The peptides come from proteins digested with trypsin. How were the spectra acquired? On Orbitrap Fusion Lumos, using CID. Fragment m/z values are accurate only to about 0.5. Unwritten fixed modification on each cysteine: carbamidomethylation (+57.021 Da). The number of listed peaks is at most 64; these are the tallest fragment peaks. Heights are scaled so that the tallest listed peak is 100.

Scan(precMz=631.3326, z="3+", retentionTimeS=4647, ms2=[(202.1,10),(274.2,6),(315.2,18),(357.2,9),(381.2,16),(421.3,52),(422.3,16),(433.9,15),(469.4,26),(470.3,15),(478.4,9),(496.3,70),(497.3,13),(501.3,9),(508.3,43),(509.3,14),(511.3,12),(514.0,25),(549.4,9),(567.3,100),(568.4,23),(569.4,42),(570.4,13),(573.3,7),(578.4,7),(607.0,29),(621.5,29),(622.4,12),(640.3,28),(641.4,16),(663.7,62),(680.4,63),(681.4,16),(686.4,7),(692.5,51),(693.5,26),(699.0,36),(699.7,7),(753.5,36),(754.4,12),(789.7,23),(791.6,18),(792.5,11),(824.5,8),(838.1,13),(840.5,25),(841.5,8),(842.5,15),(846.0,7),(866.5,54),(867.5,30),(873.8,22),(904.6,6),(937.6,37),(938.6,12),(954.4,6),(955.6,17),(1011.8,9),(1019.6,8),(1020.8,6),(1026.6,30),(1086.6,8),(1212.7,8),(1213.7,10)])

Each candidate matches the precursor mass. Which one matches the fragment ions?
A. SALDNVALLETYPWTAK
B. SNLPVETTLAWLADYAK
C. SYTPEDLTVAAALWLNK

Choose B, SNLPVETTLAWLADYAK. b and y ion matches: 6 for A, 18 for B and 3 for C.

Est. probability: 0.99
Marked peaks:
  381.2 y3
  496.3 y4
  567.3 y5
  680.4 y6
  866.5 y7
  433.9 y7^2
  937.6 y8
  789.7 y14^2
  846.0 y15^2
  202.1 b2
  315.2 b3
  511.3 b5
  640.3 b6
  842.5 b8
  955.6 b9
  478.4 b9^2
  1026.6 b10
  514.0 b10^2
  1212.7 b11
  607.0 b11^2
  663.7 b12^2
  699.0 b13^2
  838.1 b15^2
  549.4 y5-H2O
  824.5 b8-H2O
  469.4 y8^2 or b9-H2O^2
  497.3 y4 iso1
  568.4 y5 iso1
  681.4 y6 iso1
  867.5 y7 iso1
  938.6 y8 iso1